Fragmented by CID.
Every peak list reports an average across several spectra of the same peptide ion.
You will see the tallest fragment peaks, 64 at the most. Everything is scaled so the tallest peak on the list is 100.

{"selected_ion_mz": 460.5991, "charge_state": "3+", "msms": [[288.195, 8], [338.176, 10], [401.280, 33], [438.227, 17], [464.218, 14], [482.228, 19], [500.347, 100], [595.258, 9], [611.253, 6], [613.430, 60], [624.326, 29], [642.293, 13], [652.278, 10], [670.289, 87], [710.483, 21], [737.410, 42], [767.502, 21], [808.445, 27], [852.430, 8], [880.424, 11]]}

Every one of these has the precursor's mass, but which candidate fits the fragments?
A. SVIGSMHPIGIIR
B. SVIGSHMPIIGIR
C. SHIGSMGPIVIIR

C, SHIGSMGPIVIIR.

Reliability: 99%
Peak annotations:
  288.20 y2
  401.28 y3
  500.35 y4
  613.43 y5
  710.48 y6
  767.50 y7
  338.18 b3
  482.23 b5
  670.29 b7
  880.42 b9
  464.22 b5-H2O
  595.26 b6-H2O
  652.28 b7-H2O
  642.29 a7
  852.43 a9